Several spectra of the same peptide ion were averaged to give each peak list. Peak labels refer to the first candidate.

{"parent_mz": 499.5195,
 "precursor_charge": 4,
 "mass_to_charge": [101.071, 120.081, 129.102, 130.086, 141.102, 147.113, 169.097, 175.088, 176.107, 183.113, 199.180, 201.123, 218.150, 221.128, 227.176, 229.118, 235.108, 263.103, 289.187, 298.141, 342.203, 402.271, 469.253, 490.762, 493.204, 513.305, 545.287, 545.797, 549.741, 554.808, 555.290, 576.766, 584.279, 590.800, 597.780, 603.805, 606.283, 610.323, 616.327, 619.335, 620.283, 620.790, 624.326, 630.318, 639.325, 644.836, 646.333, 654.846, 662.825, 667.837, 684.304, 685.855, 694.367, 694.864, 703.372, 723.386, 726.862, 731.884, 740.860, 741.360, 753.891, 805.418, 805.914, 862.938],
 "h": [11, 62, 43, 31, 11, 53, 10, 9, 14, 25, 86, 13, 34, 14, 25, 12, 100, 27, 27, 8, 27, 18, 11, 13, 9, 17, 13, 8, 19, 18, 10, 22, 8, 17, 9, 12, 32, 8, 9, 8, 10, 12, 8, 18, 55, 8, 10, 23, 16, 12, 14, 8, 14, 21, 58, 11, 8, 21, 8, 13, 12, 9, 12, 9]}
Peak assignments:
235.108: DF-CO internal
199.180: a2
120.081: imm F
703.372: y13++
147.113: y1
129.102: y1-H2O
218.150: y2
130.086: y1-NH3
263.103: DF internal
342.203: b3
289.187: y3
227.176: b2
654.846: y12++
694.864: y13-NH3++
402.271: y4
513.305: y5-NH3
694.367: y13-H2O++
201.123: y2-NH3
229.118: LD internal
141.102: PA-CO internal
101.071: imm Q
646.333: y12-NH3++
169.097: PA internal
610.323: y11-H2O++
619.335: y11++
Proposed sequence: LLDFTPAELNSLLQLAAK plus a potassium ion in place of a proton (+37.956 Da), site not determined (99%)
Protein's organism: Escherichia coli

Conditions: The sample originates from Escherichia coli. Fragmentation type: HCD.